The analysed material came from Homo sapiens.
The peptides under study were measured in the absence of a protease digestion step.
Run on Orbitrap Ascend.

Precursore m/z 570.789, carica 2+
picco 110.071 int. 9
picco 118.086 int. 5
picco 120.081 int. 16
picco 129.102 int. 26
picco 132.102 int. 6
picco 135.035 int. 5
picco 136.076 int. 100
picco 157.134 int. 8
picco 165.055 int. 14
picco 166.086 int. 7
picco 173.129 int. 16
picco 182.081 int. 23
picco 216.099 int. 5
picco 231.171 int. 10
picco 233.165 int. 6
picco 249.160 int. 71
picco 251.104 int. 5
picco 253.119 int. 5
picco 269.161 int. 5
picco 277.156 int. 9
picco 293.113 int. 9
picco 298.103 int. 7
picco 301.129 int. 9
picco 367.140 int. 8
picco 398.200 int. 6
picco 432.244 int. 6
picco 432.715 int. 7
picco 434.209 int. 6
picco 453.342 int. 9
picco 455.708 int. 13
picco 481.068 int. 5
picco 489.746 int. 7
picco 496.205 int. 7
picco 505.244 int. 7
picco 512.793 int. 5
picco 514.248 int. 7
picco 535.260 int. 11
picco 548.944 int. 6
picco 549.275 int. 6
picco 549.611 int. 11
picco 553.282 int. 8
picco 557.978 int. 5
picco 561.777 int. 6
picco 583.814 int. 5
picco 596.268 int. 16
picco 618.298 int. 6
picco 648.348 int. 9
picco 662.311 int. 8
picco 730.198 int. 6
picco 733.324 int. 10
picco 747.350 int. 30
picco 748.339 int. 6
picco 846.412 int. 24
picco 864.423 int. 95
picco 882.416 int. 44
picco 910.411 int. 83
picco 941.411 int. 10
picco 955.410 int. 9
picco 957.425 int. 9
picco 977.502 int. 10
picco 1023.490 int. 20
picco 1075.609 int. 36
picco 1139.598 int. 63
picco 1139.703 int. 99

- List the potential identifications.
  {"YLSELHEHL": 0.99}

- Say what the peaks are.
  136.08 immonium Y, 864.42 y7, 249.16 a2, 846.41 y7-H2O, 535.26 y4, 977.50 y8, 110.07 immonium H, 277.16 b2, 648.35 y5, 505.24 b8^2, 432.72 y7^2, 132.10 y1, 561.78 prec-H2O^2, 398.20 y3, 269.16 y2

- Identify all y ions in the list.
  y1, y2, y3, y4, y5, y7 and y8.

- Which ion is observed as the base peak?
  The ion observed at m/z 136.076 is immonium Y. It represents the immonium ion of tyrosine.

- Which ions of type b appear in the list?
  b2 and b8.

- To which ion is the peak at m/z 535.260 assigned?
  That's y4 at m/z 535.260, in other words the last 4 residues (HEHL), charge 1+.